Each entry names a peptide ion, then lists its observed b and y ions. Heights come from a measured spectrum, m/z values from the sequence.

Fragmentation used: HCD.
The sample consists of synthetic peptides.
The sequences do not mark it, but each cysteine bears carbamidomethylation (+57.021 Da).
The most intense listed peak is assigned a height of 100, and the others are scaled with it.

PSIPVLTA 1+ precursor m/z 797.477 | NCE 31
185.092: 19% = b2
191.103: 4% = y2
298.176: 30% = b3
304.187: 21% = y3
395.229: 19% = b4
494.297: 27% = b5
500.308: 100% = y5
607.381: 10% = b6
613.392: 7% = y6

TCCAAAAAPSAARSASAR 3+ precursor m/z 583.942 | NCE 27
262.086: 20% = b2
422.116: 6% = b3
487.262: 7% = y10 2+
493.153: 4% = b4
522.781: 11% = y11 2+
558.299: 27% = y12 2+
564.190: 3% = b5
593.818: 40% = y13 2+
629.337: 46% = y14 2+
635.228: 2% = b6
664.855: 44% = y15 2+
744.870: 100% = y16 2+
824.886: 1% = y17 2+

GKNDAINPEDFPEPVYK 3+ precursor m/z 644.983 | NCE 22
147.113: 3% = y1
186.124: 3% = b2
300.167: 2% = b3
310.176: 6% = y2
357.182: 5% = b7 2+
366.700: 40% = y6 2+
405.709: 8% = b8 2+
415.194: 3% = b4
440.234: 17% = y7 2+
470.230: 16% = b9 2+
486.231: 5% = b5
506.297: 12% = y4
527.744: 17% = b10 2+
599.315: 35% = b6
601.278: 23% = b11 2+
610.795: 81% = y10 2+
635.340: 6% = y5
667.817: 25% = y11 2+
713.358: 53% = b7
732.393: 100% = y6
812.386: 3% = b15 2+
879.461: 25% = y7
939.453: 6% = b9
994.488: 53% = y8
1054.480: 19% = b10
1123.531: 5% = y9
1201.548: 12% = b11
1220.583: 8% = y10

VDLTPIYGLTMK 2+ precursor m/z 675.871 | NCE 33
147.113: 4% = y1
215.103: 26% = b2
278.153: 3% = y2
328.187: 23% = b3
379.201: 9% = y3
429.234: 16% = b4
461.757: 23% = y8 2+
492.285: 3% = y4
512.281: 3% = y9 2+
549.307: 13% = y5
712.370: 28% = y6
825.454: 7% = y7
922.507: 100% = y8
1023.554: 16% = y9
1136.638: 7% = y10
1251.665: 5% = y11

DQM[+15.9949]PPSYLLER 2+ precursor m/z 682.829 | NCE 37
175.119: 15% = y1
244.093: 57% = b2
304.162: 4% = y2
391.128: 13% = b3
417.246: 5% = y3
439.243: 11% = y7 2+
487.769: 17% = y8 2+
530.330: 7% = y4
693.393: 7% = y5
780.425: 13% = y6
877.478: 39% = y7
974.531: 100% = y8
1121.566: 3% = y9

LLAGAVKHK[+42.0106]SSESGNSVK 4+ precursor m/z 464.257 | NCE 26
147.113: 9% = y1
227.175: 13% = b2
296.158: 3% = y6 2+
333.213: 1% = y3
447.256: 2% = y4
500.599: 5% = y14 3+
504.278: 8% = y5
519.606: 15% = y15 3+
532.765: 4% = y10 2+
543.285: 100% = y16 3+
580.979: 29% = y17 3+
591.310: 21% = y6
601.294: 5% = y11 2+
632.356: 2% = b12 2+
665.341: 8% = y12 2+
704.383: 1% = b14 2+
714.876: 8% = y13 2+
720.352: 5% = y7
750.394: 6% = y14 2+
778.905: 22% = y15 2+
807.384: 7% = y8
814.424: 9% = y16 2+
894.416: 5% = y9

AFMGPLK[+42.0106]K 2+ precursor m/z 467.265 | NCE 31
147.113: 5% = y1
219.113: 52% = b2
264.181: 11% = y4 2+
292.692: 2% = y5 2+
317.218: 34% = y2
350.153: 1% = b3
358.212: 6% = y6 2+
407.175: 1% = b4
430.302: 6% = y3
431.746: 1% = y7 2+
527.355: 37% = y4
584.377: 100% = y5
715.417: 87% = y6
862.486: 3% = y7

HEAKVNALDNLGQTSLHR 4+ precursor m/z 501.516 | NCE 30
156.593: 3% = y2 2+
175.119: 21% = y1
213.135: 1% = y3 2+
256.651: 7% = y4 2+
267.109: 16% = b2
283.158: 1% = b5 2+
307.174: 14% = y5 2+
312.178: 22% = y2
338.146: 5% = b3
371.204: 3% = y6 2+
375.698: 6% = b7 2+
399.714: 9% = y7 2+
421.554: 6% = b12 3+
425.262: 24% = y3
432.240: 10% = b8 2+
456.257: 3% = y8 2+
466.241: 4% = b4
489.754: 39% = b9 2+
497.923: 3% = b14 3+
512.294: 65% = y4
546.775: 96% = b10 2+
565.309: 4% = b5
570.791: 4% = y10 2+
603.317: 18% = b11 2+
610.315: 2% = b17 3+
613.342: 100% = y5
627.333: 4% = y11 2+
631.828: 14% = b12 2+
662.852: 1% = y12 2+
679.352: 4% = b6
695.857: 6% = b13 2+
741.400: 29% = y6
750.389: 4% = b7
798.422: 38% = y7
978.500: 3% = b9

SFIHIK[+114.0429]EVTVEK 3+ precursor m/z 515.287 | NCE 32
147.113: 39% = y1
235.108: 28% = b2
243.129: 15% = b4 2+
276.155: 22% = y2
375.224: 11% = y3
473.764: 4% = y7 2+
476.271: 34% = y4
485.251: 19% = b4
530.306: 5% = y8 2+
575.340: 19% = y5
585.319: 3% = b9 2+
598.335: 22% = b5
598.835: 74% = y9 2+
655.377: 100% = y10 2+
704.383: 26% = y6
728.912: 22% = y11 2+
946.520: 24% = y7
969.515: 4% = b7
1059.604: 31% = y8

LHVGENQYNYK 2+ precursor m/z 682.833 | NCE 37
147.113: 10% = y1
251.150: 100% = b2
310.176: 15% = y2
350.219: 21% = b3
424.219: 14% = y3
528.249: 4% = b9 2+
536.283: 3% = b5
587.282: 11% = y4
626.291: 6% = y10 2+
650.326: 3% = b6
715.341: 3% = y5
778.384: 6% = b7
829.384: 5% = y6
941.448: 4% = b8
1015.448: 24% = y8
1114.516: 19% = y9

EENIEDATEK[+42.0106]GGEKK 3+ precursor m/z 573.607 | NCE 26
147.113: 2% = y1
259.092: 4% = b2
275.208: 3% = y2
344.703: 1% = y6 2+
373.135: 2% = b3
459.748: 5% = y8 2+
495.267: 10% = y9 2+
518.293: 3% = y5
552.780: 31% = y10 2+
617.302: 100% = y11 2+
673.844: 23% = y12 2+
688.399: 4% = y6
730.865: 32% = y13 2+
795.386: 2% = y14 2+
817.441: 2% = y7
918.489: 2% = y8
989.526: 1% = y9
1104.553: 2% = y10
1233.596: 2% = y11

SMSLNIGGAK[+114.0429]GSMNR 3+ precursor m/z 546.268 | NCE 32
175.119: 15% = y1
219.080: 23% = b2
289.162: 5% = y2
306.112: 9% = b3
403.701: 8% = y6 2+
420.202: 6% = y3
439.219: 12% = y7 2+
467.730: 7% = y8 2+
496.241: 16% = y9 2+
507.234: 10% = y4
537.274: 20% = b10 2+
552.783: 16% = y10 2+
564.256: 57% = y5
609.804: 14% = y11 2+
646.323: 2% = b6
666.346: 5% = y12 2+
709.862: 10% = y13 2+
806.394: 15% = y6
831.403: 2% = b9
877.431: 9% = y7
934.452: 28% = y8
991.474: 100% = y9
1104.558: 13% = y10
1218.601: 7% = y11

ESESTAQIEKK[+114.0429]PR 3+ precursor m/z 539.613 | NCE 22
217.082: 8% = b2
272.172: 2% = y2
321.706: 3% = y4 2+
346.124: 2% = b3
386.227: 5% = y5 2+
442.769: 10% = y6 2+
506.799: 19% = y7 2+
542.317: 70% = y8 2+
592.841: 64% = y9 2+
636.357: 100% = y10 2+
642.405: 1% = y4
700.878: 43% = y11 2+
744.394: 13% = y12 2+
771.447: 2% = y5